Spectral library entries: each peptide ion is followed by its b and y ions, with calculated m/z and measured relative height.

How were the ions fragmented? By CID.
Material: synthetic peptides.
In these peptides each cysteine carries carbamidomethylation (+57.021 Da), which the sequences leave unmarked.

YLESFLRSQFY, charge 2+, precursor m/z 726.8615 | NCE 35
636.325:1000 <b10++>
1124.573:490 <b9+>
813.425:380 <y6+>
909.483:350 <b7+>
329.150:320 <y2+>
700.341:310 <y5+>
1176.568:250 <y9+>
1047.526:230 <y8+>
277.155:120 <b2+>
960.494:120 <y7+>
493.229:100 <b4+>
544.240:100 <y4+>
562.790:90 <b9++>
640.298:90 <b5+>
406.197:80 <b3+>
753.382:80 <b6+>
996.515:80 <b8+>
588.788:60 <y9++>
1271.642:60 <b10+>
498.761:30 <b8++>
645.330:30 <y10++>
457.208:20 <y3+>
407.216:10 <y6++>
480.751:10 <y7++>

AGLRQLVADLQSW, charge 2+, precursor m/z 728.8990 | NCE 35
626.854:1000 <b12++>
738.462:750 <b7+>
1165.669:700 <b11+>
719.336:490 <y6+>
809.499:490 <b8+>
1037.610:490 <b10+>
924.526:400 <b9+>
292.129:250 <y2+>
583.338:250 <b11++>
639.394:250 <b6+>
648.299:190 <y5+>
818.404:150 <y7+>
533.272:130 <y4+>
420.188:110 <y3+>
519.309:110 <b10++>
462.767:70 <b9++>
664.870:60 <y11++>
526.310:50 <b5+>
1252.701:50 <b12+>
398.251:40 <b4+>
242.150:30 <b3+>
693.380:30 <y12++>
931.488:30 <y8+>
1059.547:20 <y9+>

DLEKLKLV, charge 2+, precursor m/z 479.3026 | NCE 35
420.763:1000 <b7++>
421.789:380 <y7++>
729.487:340 <y6+>
727.435:270 <b6+>
600.444:260 <y5+>
840.519:260 <b7+>
229.118:220 <b2+>
231.170:170 <y2+>
472.349:140 <y4+>
599.340:140 <b5+>
365.247:120 <y6++>
359.265:100 <y3+>
358.161:90 <b3+>
486.256:50 <b4+>
364.221:30 <b6++>
300.174:20 <b5++>
842.571:10 <y7+>

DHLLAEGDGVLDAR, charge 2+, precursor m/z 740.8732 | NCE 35
1002.485:1000 <y10+>
1115.569:740 <y11+>
802.405:630 <y8+>
931.448:620 <y9+>
366.177:610 <b3+>
679.341:410 <b6+>
1228.653:380 <y12+>
630.357:360 <y6+>
1235.590:330 <b12+>
550.298:320 <b5+>
479.261:310 <b4+>
253.093:270 <b2+>
683.360:220 <y13++>
246.156:200 <y2+>
851.389:200 <b8+>
1007.479:150 <b10+>
474.267:120 <y4+>
1120.563:110 <b11+>
361.183:60 <y3+>
745.384:40 <y7+>
908.411:40 <b9+>
573.336:30 <y5+>
1306.627:30 <b13+>
614.830:20 <y12++>

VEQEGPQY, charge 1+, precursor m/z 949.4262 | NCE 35
768.352:1000 <b7+>
721.315:940 <y6+>
407.193:890 <y3+>
464.214:730 <y4+>
593.257:380 <y5+>
543.241:160 <b5+>
486.219:90 <b4+>
640.294:60 <b6+>
850.358:50 <y7+>
310.140:30 <y2+>
357.177:20 <b3+>

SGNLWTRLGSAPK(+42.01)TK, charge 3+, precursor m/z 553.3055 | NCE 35
643.864:1000 <y11++>
515.319:350 <y4+>
700.406:250 <y12++>
572.299:190 <b11++>
372.188:170 <b4+>
730.409:160 <y7+>
464.754:140 <b8++>
673.388:130 <y6+>
259.104:110 <b3+>
500.301:100 <y9++>
493.264:70 <b9++>
536.780:70 <b10++>
586.356:70 <y5+>
757.428:60 <y13++>
843.493:40 <y8+>
258.163:30 <y4++>
408.212:30 <b7++>
558.267:30 <b5+>
337.198:20 <y6++>
422.250:20 <y8++>
659.315:20 <b6+>
756.402:20 <b14++>
785.939:20 <y14++>
815.416:20 <b7+>
985.521:20 <b9+>
248.160:10 <y2+>
293.682:10 <y5++>
365.708:10 <y7++>

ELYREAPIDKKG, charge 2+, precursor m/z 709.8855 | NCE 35
1087.542:1000 <b9+>
672.370:900 <b11++>
1215.637:400 <b10+>
332.229:260 <y3+>
691.341:240 <b5+>
972.515:240 <b8+>
762.378:230 <b6+>
657.393:90 <y6+>
645.364:70 <y11++>
204.134:40 <y2+>
447.256:30 <y4+>
608.322:30 <b10++>
728.430:30 <y7+>
507.291:20 <y9++>
562.298:20 <b4+>
560.340:10 <y5+>
588.822:10 <y10++>
857.473:10 <y8+>
859.431:10 <b7+>

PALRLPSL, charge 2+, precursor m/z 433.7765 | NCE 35
698.456:1000 <y6+>
368.229:660 <b7++>
551.366:510 <b5+>
769.493:500 <y7+>
316.187:360 <y3+>
169.097:280 <b2+>
324.713:280 <b6++>
585.372:240 <y5+>
735.451:240 <b7+>
438.282:90 <b4+>
219.134:70 <y2+>
276.187:70 <b5++>
282.181:50 <b3+>
132.102:40 <y1+>
648.419:20 <b6+>